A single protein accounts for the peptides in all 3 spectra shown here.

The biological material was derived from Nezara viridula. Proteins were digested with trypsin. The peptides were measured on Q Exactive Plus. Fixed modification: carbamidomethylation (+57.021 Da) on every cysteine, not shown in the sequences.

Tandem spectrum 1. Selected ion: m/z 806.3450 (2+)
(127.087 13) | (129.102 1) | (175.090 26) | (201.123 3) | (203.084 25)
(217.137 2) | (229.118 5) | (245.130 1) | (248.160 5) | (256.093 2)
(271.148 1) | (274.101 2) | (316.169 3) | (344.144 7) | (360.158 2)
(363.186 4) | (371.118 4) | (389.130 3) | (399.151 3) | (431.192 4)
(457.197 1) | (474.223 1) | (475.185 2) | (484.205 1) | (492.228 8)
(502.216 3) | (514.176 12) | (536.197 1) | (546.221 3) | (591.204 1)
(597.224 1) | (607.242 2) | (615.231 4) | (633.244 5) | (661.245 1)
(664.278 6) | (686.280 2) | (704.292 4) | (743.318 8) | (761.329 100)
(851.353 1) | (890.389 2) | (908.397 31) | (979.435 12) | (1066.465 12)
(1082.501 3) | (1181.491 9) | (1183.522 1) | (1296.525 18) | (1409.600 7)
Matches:
  AMLDDSAFPGDEDTK	99%
Annotation: 248.160 -> y2; 363.186 -> y3; 492.228 -> y4; 664.278 -> y6; 761.329 -> y7; 908.397 -> y8; 979.435 -> y9; 1066.465 -> y10; 1181.491 -> y11; 1296.525 -> y12; 1409.600 -> y13; 203.084 -> b2; 316.169 -> b3; 431.192 -> b4; 546.221 -> b5; 704.292 -> b7; 851.353 -> b8; 129.102 -> y1-H2O; 474.223 -> y4-H2O; 743.318 -> y7-H2O; 890.389 -> y8-H2O; 686.280 -> b7-H2O; 175.090 -> a2; 201.123 -> int LD-CO; 217.137 -> int ML-CO; 229.118 -> int LD; 245.130 -> int ML; 256.093 -> int DSA-H2O; 274.101 -> int DSA; 344.144 -> int LDD; 360.158 -> int MLD; 389.130 -> int DDSA; 399.151 -> int PGDE; 475.185 -> int MLDD; 514.176 -> int PGDED

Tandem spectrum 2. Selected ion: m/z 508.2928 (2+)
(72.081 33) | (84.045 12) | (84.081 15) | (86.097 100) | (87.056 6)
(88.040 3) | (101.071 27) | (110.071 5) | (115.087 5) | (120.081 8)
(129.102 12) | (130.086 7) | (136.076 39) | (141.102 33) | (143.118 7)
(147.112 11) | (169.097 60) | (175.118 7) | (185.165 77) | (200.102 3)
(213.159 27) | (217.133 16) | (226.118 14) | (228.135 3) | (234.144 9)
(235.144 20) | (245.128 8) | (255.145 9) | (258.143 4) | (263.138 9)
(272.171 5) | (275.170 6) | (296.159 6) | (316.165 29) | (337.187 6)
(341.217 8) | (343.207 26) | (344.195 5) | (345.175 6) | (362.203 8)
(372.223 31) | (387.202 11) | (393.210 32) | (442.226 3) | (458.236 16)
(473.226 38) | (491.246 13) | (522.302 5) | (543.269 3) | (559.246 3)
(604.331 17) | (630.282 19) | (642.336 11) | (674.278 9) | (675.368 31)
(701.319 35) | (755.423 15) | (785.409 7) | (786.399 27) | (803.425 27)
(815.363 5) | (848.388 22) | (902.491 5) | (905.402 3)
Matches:
  LVQALEQSK	99%
Annotation: 147.112 -> y1; 234.144 -> y2; 362.203 -> y3; 491.246 -> y4; 604.331 -> y5; 675.368 -> y6; 803.425 -> y7; 902.491 -> y8; 213.159 -> b2; 341.217 -> b3; 129.102 -> y1-H2O; 130.086 -> y1-NH3; 344.195 -> y3-H2O; 345.175 -> y3-NH3; 785.409 -> y7-H2O; 786.399 -> y7-NH3; 393.210 -> y7-H2O++; 185.165 -> a2; 200.102 -> int QA; 228.135 -> int VQ; 442.226 -> int QALE; 72.081 -> imm V; 84.045 -> imm E-H2O; 84.081 -> imm K-NH3; 86.097 -> imm L/I; 101.071 -> imm Q

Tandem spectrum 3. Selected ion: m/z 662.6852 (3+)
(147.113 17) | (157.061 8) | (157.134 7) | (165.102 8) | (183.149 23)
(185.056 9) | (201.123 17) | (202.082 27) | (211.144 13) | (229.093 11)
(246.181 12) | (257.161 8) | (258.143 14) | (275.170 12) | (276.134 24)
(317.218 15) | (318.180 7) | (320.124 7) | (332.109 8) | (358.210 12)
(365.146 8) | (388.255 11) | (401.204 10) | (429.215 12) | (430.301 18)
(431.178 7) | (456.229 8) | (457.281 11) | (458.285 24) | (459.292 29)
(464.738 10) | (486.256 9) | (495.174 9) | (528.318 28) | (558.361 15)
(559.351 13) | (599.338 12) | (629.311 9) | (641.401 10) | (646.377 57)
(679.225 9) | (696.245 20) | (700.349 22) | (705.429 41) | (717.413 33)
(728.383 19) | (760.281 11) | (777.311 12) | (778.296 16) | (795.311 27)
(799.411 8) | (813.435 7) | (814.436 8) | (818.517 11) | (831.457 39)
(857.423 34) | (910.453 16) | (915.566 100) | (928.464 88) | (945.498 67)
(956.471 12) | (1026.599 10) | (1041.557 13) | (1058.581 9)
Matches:
  DLKELEEAINNASELAVK	99%
Annotation: 147.113 -> y1; 246.181 -> y2; 317.218 -> y3; 430.301 -> y4; 559.351 -> y5; 646.377 -> y6; 717.413 -> y7; 831.457 -> y8; 945.498 -> y9; 1058.581 -> y10; 486.256 -> b4; 599.338 -> b5; 728.383 -> b6; 857.423 -> b7; 429.215 -> b7++; 928.464 -> b8; 464.738 -> b8++; 1041.557 -> b9; 813.435 -> y8-H2O; 814.436 -> y8-NH3; 910.453 -> b8-H2O; 201.123 -> a2; 229.093 -> int NN; 258.143 -> int KE; 401.204 -> int ASEL

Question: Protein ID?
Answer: MICOS complex subunit MIC60 (NEZAVI_LOCUS7204, A0A9P0H8I2).

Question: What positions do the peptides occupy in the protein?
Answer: DLKELEEAINNASELAVK (171-188), AMLDDSAFPGDEDTK (253-267), LVQALEQSK (366-374).

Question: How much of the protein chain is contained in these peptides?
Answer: 42 of 489 residues; coverage 9%.